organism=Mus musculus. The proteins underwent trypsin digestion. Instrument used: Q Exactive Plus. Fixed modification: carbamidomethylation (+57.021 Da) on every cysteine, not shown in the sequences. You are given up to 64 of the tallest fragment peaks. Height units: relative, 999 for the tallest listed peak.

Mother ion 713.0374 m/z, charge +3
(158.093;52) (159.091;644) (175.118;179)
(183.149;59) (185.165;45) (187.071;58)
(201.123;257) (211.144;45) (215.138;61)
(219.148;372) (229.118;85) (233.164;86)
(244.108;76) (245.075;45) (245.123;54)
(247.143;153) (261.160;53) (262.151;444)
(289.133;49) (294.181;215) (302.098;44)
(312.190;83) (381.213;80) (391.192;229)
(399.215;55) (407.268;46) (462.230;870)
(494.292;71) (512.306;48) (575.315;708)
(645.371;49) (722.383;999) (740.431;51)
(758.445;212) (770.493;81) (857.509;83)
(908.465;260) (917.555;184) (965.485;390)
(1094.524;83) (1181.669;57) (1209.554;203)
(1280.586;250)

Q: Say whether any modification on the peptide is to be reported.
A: None to report.

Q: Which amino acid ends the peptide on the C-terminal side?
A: The residue is arginine (R).

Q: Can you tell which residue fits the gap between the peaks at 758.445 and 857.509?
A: Delta = 99.064; match: valine (V) (residue mass 99.068).

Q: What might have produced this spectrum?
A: FVSPLTLVADEGWFIAESR (0.99)

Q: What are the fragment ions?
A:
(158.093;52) [y(1)-NH3] (159.091;644) [W immonium] (175.118;179) [y(1)]
(183.149;59) [PL-CO internal] (185.165;45) [?] (187.071;58) [AD internal]
(201.123;257) [?] (211.144;45) [PL internal] (215.138;61) [LT internal]
(219.148;372) [a(2)] (229.118;85) [?] (233.164;86) [FI-CO internal]
(244.108;76) [GW internal] (245.075;45) [DE internal] (245.123;54) [y(2)-NH3]
(247.143;153) [b(2)] (261.160;53) [FI internal] (262.151;444) [y(2)]
(289.133;49) [?] (294.181;215) [PLT-H2O internal] (302.098;44) [DEG internal]
(312.190;83) [PLT internal] (381.213;80) [?] (391.192;229) [y(3)]
(399.215;55) [?] (407.268;46) [?] (462.230;870) [y(4)]
(494.292;71) [?] (512.306;48) [?] (575.315;708) [y(5)]
(645.371;49) [?] (722.383;999) [y(6)] (740.431;51) [b(7)-H2O]
(758.445;212) [b(7)] (770.493;81) [?] (857.509;83) [b(8)]
(908.465;260) [y(7)] (917.555;184) [?] (965.485;390) [y(8)]
(1094.524;83) [y(9)] (1181.669;57) [?] (1209.554;203) [y(10)]
(1280.586;250) [y(11)]

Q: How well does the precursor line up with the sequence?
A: m/z calculated: 713.0370. Resulting error: +0.6 ppm.